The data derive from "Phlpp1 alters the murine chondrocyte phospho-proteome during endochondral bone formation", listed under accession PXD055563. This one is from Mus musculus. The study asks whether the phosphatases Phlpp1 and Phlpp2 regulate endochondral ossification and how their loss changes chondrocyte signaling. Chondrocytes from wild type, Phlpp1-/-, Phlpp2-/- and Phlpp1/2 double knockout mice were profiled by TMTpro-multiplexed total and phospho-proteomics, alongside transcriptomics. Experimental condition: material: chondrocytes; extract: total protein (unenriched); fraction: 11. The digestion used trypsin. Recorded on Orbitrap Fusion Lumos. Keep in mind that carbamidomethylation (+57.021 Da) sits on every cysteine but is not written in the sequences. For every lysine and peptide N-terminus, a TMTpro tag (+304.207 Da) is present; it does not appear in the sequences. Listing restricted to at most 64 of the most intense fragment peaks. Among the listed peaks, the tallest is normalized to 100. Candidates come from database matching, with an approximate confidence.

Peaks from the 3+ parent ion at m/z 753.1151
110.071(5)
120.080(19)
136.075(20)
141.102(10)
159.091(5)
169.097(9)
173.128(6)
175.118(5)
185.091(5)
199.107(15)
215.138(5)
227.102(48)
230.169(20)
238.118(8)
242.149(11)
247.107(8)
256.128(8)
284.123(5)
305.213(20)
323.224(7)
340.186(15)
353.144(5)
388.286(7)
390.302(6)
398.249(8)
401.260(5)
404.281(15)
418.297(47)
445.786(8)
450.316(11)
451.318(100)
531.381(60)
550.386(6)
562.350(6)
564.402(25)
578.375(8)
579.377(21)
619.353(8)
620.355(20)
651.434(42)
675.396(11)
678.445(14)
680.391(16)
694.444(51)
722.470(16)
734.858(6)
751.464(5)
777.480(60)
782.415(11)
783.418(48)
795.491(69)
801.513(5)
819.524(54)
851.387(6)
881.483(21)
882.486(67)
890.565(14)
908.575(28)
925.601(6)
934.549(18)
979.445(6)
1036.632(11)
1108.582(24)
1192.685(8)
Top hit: LIYTLQSSIDPASLK
How sure: confident
Modified residues: only the fixed ones | Chemical formula: C91[13C]14H175N19[15N]4O30 | Calculated mass: 2256.3226 Da | Matched intensity: 58% | Bond coverage: 12 of 14 | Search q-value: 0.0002 | Residues the ladder does not order: S7-I9
Labelled peaks:
110.071(5) (none)
120.080(19) (none)
136.075(20) (imm(Y))
141.102(10) (int(PA-CO))
159.091(5) (none)
169.097(9) (int(PA))
173.128(6) (none)
175.118(5) (none)
185.091(5) (none)
199.107(15) (none)
215.138(5) (int(TL))
227.102(48) (none)
230.169(20) (none)
238.118(8) (int(PAS-H2O))
242.149(11) (int(LQ))
247.107(8) (none)
256.128(8) (int(PAS))
284.123(5) (int(DPA))
305.213(20) (intact tag)
323.224(7) (none)
340.186(15) (none)
353.144(5) (none)
388.286(7) (none)
390.302(6) (a1)
398.249(8) (none)
401.260(5) (y5-H2O^2+)
404.281(15) (none)
418.297(47) (b1)
445.786(8) (none)
450.316(11) (none)
451.318(100) (y1)
531.381(60) (b2)
550.386(6) (none)
562.350(6) (none)
564.402(25) (y2)
578.375(8) (none)
579.377(21) (none)
619.353(8) (none)
620.355(20) (none)
651.434(42) (y3)
675.396(11) (none)
678.445(14) (none)
680.391(16) (none)
694.444(51) (b3)
722.470(16) (y4)
734.858(6) (none)
751.464(5) (none)
777.480(60) (b4-H2O)
782.415(11) (none)
783.418(48) (none)
795.491(69) (b4)
801.513(5) (y5-H2O)
819.524(54) (y5)
851.387(6) (none)
881.483(21) (none)
882.486(67) (none)
890.565(14) (b5-H2O)
908.575(28) (b5)
925.601(6) (none)
934.549(18) (y6)
979.445(6) (none)
1036.632(11) (b6)
1108.582(24) (none)
1192.685(8) (b8-H2O)
Probable co-eluting peptide: VSEYVPEIVNFVQK, 3+, precursor 753.77. Ions: y2 579.38, b3 620.36, y3 678.45, b4 783.42, b5 882.49, b7 1108.58